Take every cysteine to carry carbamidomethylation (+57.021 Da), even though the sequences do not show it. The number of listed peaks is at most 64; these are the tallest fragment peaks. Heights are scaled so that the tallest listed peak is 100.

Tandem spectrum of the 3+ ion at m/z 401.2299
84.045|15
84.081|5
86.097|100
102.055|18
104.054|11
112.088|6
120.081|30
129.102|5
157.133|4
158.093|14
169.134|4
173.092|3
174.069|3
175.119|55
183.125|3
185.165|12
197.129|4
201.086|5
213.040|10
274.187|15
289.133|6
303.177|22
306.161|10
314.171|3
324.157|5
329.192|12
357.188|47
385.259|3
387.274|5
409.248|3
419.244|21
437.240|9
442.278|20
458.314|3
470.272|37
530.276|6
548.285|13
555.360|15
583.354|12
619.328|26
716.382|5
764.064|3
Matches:
1) RAEILAELMR	99%
Modified residues: none; Theoretical neutral mass: 1200.6649 Da; Precursor mass error: +2.5 ppm; Matched intensity: 75%; Backbone bonds with an ion: 7 of 9; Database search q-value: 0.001; Neutral mass: 1200.668 Da
Annotated peaks: 175.119: y(1)+; 306.161: y(2)+; 419.244: y(3)+; 548.285: y(4)+; 619.328: y(5)+; 357.188: b(3)+; 470.272: b(4)+; 583.354: b(5)+; 158.093: y(1)-NH3+; 289.133: y(2)-NH3+; 530.276: y(4)-H2O+; 329.192: a(3)+; 442.278: a(4)+; 555.360: a(5)+; 173.092: internal AE-CO; 201.086: internal AE; 314.171: internal AEI; 84.045: immonium E-H2O; 86.097: immonium L/I; 102.055: immonium E; 104.054: immonium M; 112.088: immonium R-NH3

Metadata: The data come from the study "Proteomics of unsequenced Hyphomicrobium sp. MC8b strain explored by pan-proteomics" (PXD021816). The material is from Hyphomicrobium sp. MC8b. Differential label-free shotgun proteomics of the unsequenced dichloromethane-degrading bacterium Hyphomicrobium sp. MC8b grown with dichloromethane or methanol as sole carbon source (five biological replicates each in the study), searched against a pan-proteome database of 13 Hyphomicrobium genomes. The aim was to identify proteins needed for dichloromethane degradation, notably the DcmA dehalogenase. The sample: strain: MC8b; material: cells; medium: mineral minimal medium; time: exponential phase; genome: PRJEB40967. Digestion of the proteins employed trypsin. Instrument of acquisition: Q Exactive HF.